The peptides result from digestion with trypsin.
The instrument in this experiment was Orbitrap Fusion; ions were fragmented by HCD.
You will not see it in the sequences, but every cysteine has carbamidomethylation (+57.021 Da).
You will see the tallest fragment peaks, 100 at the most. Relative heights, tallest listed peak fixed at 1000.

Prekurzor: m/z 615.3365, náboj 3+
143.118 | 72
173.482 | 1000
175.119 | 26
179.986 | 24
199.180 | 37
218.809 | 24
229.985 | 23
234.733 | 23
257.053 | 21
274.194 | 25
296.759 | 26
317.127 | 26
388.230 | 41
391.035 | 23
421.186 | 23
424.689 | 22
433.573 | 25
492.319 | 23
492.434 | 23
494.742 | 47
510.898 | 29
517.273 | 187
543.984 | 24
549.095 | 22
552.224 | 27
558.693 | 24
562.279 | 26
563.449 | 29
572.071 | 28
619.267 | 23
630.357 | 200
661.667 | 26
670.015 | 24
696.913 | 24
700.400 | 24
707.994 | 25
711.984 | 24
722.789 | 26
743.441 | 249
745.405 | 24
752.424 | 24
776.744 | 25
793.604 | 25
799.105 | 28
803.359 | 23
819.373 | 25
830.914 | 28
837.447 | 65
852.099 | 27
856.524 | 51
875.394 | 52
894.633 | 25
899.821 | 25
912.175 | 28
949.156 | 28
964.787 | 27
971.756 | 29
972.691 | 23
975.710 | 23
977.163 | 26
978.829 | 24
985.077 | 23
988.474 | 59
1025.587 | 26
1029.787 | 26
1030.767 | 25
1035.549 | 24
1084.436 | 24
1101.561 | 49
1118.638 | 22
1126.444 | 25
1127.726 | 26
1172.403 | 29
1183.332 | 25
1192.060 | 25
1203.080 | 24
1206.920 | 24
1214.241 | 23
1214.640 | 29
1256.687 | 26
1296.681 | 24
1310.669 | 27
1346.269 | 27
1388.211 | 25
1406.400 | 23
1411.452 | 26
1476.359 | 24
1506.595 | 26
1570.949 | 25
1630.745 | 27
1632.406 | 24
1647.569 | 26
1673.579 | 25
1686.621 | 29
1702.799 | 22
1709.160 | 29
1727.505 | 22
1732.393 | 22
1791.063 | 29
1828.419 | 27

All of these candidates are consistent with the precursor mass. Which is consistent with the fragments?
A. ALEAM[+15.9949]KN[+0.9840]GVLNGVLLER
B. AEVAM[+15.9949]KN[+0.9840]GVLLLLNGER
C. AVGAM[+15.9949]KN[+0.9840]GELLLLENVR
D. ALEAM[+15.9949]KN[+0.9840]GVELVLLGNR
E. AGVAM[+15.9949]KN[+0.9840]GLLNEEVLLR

Answer: C
Per candidate, the matched b and y ions number 1 for A, 2 for B, 12 for C, 1 for D and 1 for E.

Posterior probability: 90%
Fragment annotation:
143.118: a2+
175.119: y1+
388.230: y3+
494.742: b10++
517.273: y4+
630.357: y5+
743.441: y6+
837.447: y15++
856.524: y7+
875.394: b9+
988.474: b10+
1101.561: b11+
1214.640: b12+